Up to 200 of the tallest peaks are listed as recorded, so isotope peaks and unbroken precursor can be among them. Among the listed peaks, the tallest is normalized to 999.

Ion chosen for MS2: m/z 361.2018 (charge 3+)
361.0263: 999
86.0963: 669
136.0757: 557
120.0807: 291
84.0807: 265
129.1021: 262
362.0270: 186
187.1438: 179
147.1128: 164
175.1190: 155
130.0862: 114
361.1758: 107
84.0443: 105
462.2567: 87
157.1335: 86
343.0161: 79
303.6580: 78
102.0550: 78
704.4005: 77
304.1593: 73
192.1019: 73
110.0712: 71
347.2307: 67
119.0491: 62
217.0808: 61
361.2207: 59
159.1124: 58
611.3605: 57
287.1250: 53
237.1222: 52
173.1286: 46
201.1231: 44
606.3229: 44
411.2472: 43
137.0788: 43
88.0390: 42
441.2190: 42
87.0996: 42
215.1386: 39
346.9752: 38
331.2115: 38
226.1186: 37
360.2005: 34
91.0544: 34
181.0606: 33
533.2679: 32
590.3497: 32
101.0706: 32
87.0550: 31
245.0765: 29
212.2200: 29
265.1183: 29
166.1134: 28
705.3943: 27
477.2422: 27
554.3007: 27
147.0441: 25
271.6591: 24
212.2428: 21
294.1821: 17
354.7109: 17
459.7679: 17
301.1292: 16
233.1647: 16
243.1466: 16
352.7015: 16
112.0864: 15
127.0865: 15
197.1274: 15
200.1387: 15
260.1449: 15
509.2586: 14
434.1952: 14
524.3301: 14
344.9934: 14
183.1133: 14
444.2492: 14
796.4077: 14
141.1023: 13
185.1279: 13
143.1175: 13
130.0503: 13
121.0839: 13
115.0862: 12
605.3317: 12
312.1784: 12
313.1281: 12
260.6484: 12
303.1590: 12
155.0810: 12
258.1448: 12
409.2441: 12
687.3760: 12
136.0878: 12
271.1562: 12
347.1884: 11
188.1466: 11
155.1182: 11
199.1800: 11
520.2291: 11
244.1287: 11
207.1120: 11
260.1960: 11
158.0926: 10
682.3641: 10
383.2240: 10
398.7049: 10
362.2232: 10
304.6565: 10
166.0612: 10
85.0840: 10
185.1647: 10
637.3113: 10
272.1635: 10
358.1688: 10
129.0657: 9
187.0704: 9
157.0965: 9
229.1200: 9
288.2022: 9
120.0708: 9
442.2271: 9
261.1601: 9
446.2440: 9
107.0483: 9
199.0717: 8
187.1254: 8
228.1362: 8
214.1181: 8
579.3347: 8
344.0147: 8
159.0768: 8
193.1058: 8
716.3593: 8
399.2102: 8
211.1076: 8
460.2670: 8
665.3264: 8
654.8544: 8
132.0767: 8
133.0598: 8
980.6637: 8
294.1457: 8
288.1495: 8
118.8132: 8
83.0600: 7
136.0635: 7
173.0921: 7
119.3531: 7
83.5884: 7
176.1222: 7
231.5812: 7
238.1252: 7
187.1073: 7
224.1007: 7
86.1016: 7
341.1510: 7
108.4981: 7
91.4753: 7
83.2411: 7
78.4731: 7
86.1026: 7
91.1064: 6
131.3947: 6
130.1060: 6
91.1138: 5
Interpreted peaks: y1 (147.1128) | y2 (260.1960) | y3 (347.2307) | y4 (462.2567) | y5 (590.3497) | y6 (704.4005) | y6++ (352.7015) | y7++ (409.2441) | y8++ (459.7679) | b2 (265.1183) | y1-H2O (129.1021) | y1-NH3 (130.0862) | y4-H2O (444.2492) | y6-NH3 (687.3760) | a2 (237.1222) | imm(K-NH3) (84.0807) | imm(L/I) (86.0963) | imm(N) (87.0550) | imm(Y) (136.0757) | imm(K-NH3) 13C (85.0840) | y1-H2O 13C (130.1060) | imm(Y) 13C (137.0788) | a2 13C (238.1252) | y8++ 13C (460.2670)
Peptide call: YTLNKN(deam)SLK
Posterior probability: 0.99
PTMs: deamidation on N6
Mass error: +1.9 ppm
Explained intensity: 35%
Cleavages seen: 8 of 8
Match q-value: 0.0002
Protein's organism: Homo sapiens
Neutral mass: 1080.584 Da

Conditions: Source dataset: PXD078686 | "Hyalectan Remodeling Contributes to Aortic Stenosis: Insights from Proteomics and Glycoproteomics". The origin of the sample is Homo sapiens. Conditions of this sample: material: aortic valve leaflet; extract: 4 M guanidine hydrochloride extract (core matrisome), deglycosylated. Digested with trypsin. The peptide ions were fragmented by HCD; the mass spectrometer was Q Exactive HF.